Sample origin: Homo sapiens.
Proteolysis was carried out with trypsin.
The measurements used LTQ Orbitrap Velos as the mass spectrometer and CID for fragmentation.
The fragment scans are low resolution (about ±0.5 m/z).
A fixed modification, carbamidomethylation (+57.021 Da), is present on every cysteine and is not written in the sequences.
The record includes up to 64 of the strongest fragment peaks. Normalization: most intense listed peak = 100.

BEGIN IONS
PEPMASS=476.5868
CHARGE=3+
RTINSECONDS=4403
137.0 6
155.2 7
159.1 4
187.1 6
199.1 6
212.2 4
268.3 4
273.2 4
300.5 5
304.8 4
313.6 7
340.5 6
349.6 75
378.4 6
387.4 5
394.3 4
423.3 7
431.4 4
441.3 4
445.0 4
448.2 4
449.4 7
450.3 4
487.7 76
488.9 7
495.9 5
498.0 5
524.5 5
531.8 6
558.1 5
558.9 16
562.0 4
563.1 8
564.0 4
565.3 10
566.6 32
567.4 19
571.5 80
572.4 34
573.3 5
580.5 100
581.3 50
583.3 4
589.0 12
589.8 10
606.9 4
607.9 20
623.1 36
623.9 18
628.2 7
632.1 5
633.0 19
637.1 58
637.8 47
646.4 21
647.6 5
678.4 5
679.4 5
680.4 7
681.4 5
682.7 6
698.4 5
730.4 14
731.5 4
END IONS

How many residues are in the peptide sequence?
10 residues in total.

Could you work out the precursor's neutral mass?
By the relation M = (m/z − 1.00728) × 3, M is 1426.739 Da.

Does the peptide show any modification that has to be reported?
Yes, modified as follows: a heavy SILAC label on R1, a heavy SILAC label on R2 and a heavy SILAC label on K10.

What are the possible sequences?
R[Label:13C(6)15N(4)]R[Label:13C(6)15N(4)]YSDFEWLK[Label:13C(6)15N(2)]
Reliability: 99%

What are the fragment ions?
y1 (155.2), Imm-W (159.1), y2 (268.3), b5++ (349.6), b7++ (487.7), b4-H2O or y4-H2O (565.3), b8++ (580.5), b9++ (637.1), b5 (698.4), y5 (730.4), y5 iso1 (731.5)

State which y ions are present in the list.
y1, y2 and y5.

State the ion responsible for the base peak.
The peak at m/z 580.5 belongs to b8++, i.e. the first 8 residues (RRYSDFEW), charge 2+.